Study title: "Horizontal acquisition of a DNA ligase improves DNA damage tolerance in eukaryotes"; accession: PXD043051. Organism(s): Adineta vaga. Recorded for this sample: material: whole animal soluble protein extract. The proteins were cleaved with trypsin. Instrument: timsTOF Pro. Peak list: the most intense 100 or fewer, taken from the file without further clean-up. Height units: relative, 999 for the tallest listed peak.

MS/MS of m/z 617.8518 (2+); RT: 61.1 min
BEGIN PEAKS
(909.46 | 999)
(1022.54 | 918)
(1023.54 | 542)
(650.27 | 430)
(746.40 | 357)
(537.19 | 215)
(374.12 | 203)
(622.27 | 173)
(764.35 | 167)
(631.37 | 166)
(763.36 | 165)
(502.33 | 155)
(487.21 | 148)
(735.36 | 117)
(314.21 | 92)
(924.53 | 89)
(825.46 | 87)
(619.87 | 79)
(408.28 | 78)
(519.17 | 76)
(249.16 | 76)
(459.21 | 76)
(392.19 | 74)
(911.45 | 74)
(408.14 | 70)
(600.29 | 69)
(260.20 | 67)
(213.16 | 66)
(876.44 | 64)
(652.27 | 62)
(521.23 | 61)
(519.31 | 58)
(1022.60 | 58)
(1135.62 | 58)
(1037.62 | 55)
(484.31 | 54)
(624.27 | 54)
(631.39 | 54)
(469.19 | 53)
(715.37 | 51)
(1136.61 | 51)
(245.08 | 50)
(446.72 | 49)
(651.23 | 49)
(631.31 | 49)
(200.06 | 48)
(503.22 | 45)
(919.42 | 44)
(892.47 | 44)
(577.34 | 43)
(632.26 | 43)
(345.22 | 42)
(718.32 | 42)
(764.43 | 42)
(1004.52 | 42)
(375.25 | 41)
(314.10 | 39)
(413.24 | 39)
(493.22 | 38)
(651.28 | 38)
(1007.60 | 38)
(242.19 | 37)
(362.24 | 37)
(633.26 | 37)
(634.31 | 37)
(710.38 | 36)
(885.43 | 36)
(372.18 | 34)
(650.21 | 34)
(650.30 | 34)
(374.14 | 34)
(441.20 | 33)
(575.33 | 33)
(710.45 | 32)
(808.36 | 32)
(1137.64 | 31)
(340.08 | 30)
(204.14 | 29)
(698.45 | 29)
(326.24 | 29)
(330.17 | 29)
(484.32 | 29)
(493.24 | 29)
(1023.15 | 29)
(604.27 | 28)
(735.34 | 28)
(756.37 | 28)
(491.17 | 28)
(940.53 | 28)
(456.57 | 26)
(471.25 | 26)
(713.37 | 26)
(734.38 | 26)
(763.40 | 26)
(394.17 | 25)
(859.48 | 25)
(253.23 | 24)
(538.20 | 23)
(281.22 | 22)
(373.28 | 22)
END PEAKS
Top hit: VLLYDEEIIK (0.99)
PTMs: none | Chemical formula: C58H95N11O18 | Explained intensity: 48% | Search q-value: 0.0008
Fragment annotation: 213.16 [b2] | 242.19 [y2-H2O] | 260.20 [y2] | 326.24 [b3] | 372.18 [int. EEI] | 373.28 [y3] | 392.19 [int. LYD] | 408.14 [int. YDE] | 446.72 [y7-NH3²⁺] | 484.31 [y4-H2O] | 502.33 [y4] | 521.23 [int. LYDE] | 537.19 [int. YDEE] | 631.37 [y5] | 715.37 [b6-H2O] | 746.40 [y6] | 909.46 [y7] | 1004.52 [y8-H2O] | 1022.54 [y8] | 1023.54 [y8 13C] | 1135.62 [y9] | 1136.61 [y9 13C]